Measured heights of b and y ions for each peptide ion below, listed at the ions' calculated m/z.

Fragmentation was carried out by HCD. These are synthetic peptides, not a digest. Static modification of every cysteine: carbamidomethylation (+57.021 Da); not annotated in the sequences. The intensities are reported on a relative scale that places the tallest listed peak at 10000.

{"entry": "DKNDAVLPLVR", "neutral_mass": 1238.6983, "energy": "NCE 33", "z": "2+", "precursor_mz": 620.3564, "ms2": [[175.119, 2712, "y1"], [244.129, 2238, "b2"], [274.187, 328, "y2"], [358.172, 1499, "b3"], [387.271, 272, "y3"], [473.199, 1333, "b4"], [484.324, 5156, "y4"], [544.236, 521, "b5"], [562.843, 909, "y10²⁺"], [597.408, 4795, "y5"], [643.305, 603, "b6"], [696.477, 4888, "y6"], [756.389, 429, "b7"], [767.514, 5952, "y7"], [882.541, 5952, "y8"], [966.525, 225, "b9"], [996.584, 10000, "y9"]]}

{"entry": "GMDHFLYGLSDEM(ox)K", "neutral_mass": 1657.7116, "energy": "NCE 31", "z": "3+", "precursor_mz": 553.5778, "ms2": [[147.113, 5493, "y1"], [189.069, 881, "b2"], [294.148, 2437, "y2"], [304.096, 211, "b3"], [313.129, 1947, "y5²⁺"], [351.157, 170, "b6²⁺"], [369.671, 542, "y6²⁺"], [423.191, 2292, "y3"], [441.155, 1676, "b4"], [479.713, 456, "y8²⁺"], [538.218, 2410, "y4"], [561.258, 6538, "b10²⁺"], [588.224, 2769, "b5"], [625.250, 10000, "y5"], [683.293, 452, "b12²⁺"], [701.308, 3804, "b6"], [738.334, 1097, "y6"], [795.355, 3555, "y7"], [864.371, 382, "b7"], [921.392, 4363, "b8"], [1034.476, 79, "b9"], [1071.503, 37, "y9"]]}

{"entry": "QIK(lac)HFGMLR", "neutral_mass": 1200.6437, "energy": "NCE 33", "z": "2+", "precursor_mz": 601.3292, "ms2": [[175.119, 3640, "y1"], [242.150, 974, "b2"], [288.203, 992, "y2"], [380.700, 3464, "y6²⁺"], [419.243, 551, "y3"], [442.266, 610, "b3"], [476.265, 4624, "y4"], [480.758, 1533, "y7²⁺"], [537.300, 368, "y8²⁺"], [579.325, 137, "b4"], [623.333, 8135, "y5"], [760.392, 10000, "y6"], [1027.539, 157, "b8"]]}

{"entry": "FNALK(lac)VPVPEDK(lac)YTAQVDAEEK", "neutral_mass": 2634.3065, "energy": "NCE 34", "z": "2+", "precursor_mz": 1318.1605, "ms2": [[147.113, 379, "y1"], [262.119, 4741, "b2"], [276.155, 563, "y2"], [333.156, 10000, "b3"], [405.198, 388, "y3"], [446.240, 2920, "b4"], [476.235, 1099, "y4"], [591.262, 1351, "y5"], [646.356, 3074, "b5"], [690.330, 1506, "y6"], [745.424, 1713, "b6"], [818.389, 1372, "y7"], [842.477, 302, "b7"], [847.891, 739, "y14²⁺"], [889.426, 1758, "y8"], [990.474, 2322, "y9"], [1153.537, 1534, "y10"], [1353.653, 1614, "y11"], [1468.680, 786, "y12"], [1694.776, 4761, "y14"], [1890.897, 3972, "y16"], [1989.965, 422, "y17"]]}

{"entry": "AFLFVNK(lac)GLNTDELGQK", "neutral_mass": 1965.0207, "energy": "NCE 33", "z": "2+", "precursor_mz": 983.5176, "ms2": [[147.113, 1680, "y1"], [219.113, 7578, "b2"], [275.171, 489, "y2"], [332.193, 10000, "y3"], [332.197, 10000, "b3"], [445.277, 2257, "y4"], [479.265, 2408, "b4"], [574.320, 1560, "y5"], [578.334, 550, "b5"], [689.346, 1465, "y6"], [692.377, 305, "b6"], [790.394, 1843, "y7"], [817.923, 322, "y14²⁺"], [817.925, 322, "b14²⁺"], [892.493, 898, "b7"], [904.437, 4126, "y8"], [949.514, 389, "b8"], [1017.521, 1566, "y9"], [1074.543, 8843, "y10"], [1274.659, 2832, "y11"], [1388.702, 5972, "y12"], [1487.770, 2703, "y13"], [1634.838, 1089, "y14"], [1634.842, 1089, "b14"]]}

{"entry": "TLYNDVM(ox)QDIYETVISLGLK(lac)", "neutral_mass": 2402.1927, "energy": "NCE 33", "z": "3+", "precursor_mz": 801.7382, "ms2": [[110.071, 1284, "y1²⁺"], [215.139, 1006, "b2"], [451.781, 743, "y8²⁺"], [589.356, 10000, "y5"], [902.556, 7217, "y8"], [1013.506, 4688, "y17²⁺"], [1031.598, 5415, "y9"], [1209.546, 906, "b10"], [1372.609, 1300, "b11"], [1501.651, 1785, "b12"]]}

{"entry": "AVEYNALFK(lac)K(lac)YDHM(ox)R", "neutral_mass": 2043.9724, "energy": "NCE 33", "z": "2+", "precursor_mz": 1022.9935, "ms2": [[171.113, 9141, "b2"], [175.119, 10000, "y1"], [300.155, 6846, "b3"], [322.154, 2185, "y2"], [459.213, 6240, "y3"], [463.219, 1423, "b4"], [574.240, 2013, "y4"], [577.262, 1225, "b5"], [648.299, 2874, "b6"], [737.304, 3438, "y5"], [873.419, 7520, "y12²⁺"], [937.420, 3489, "y6"], [1137.536, 4148, "y7"], [1284.604, 5024, "y8"], [1397.688, 3618, "y9"], [1468.725, 2080, "y10"]]}

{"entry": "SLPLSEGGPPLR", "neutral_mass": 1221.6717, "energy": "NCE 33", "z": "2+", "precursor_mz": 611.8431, "ms2": [[175.119, 736, "y1"], [201.123, 807, "b2"], [288.203, 116, "y2"], [298.176, 1294, "b3"], [363.201, 30, "y7²⁺"], [385.256, 104, "y3"], [463.259, 72, "y9²⁺"], [482.309, 1019, "y4"], [511.785, 4478, "y10²⁺"], [539.330, 862, "y5"], [568.327, 34, "y11²⁺"], [596.352, 3298, "y6"], [627.335, 46, "b6"], [725.394, 1917, "y7"], [812.426, 10000, "y8"], [925.510, 2849, "y9"], [935.483, 93, "b10"], [1022.563, 4607, "y10"]]}

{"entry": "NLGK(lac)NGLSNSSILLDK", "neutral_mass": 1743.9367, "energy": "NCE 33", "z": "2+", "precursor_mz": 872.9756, "ms2": [[147.113, 10000, "y1"], [228.134, 8340, "b2"], [262.140, 4812, "y2"], [285.156, 2479, "b3"], [375.224, 3127, "y3"], [488.308, 4111, "y4"], [688.424, 1615, "y6"], [775.456, 2048, "y7"], [889.499, 3225, "y8"], [976.531, 8789, "y9"], [1089.615, 1832, "y10"], [1146.636, 6470, "y11"], [1260.679, 6216, "y12"], [1517.817, 4270, "y14"]]}

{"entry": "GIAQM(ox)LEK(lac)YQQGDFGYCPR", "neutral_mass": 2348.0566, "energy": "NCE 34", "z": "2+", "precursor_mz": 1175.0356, "ms2": [[171.113, 3940, "b2"], [175.119, 10000, "y1"], [242.150, 6211, "b3"], [272.172, 7671, "y2"], [652.287, 3220, "y5"]]}

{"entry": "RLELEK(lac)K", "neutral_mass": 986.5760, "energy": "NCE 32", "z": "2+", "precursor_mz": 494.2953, "ms2": [[147.113, 5996, "y1"], [270.192, 385, "b2"], [347.229, 8047, "y2"], [399.235, 1466, "b3"], [421.243, 119, "b6²⁺"], [476.271, 606, "y3"], [512.319, 1289, "b4"], [589.356, 870, "y4"], [641.362, 10000, "b5"], [718.398, 327, "y5"], [831.482, 397, "y6"], [841.478, 4749, "b6"]]}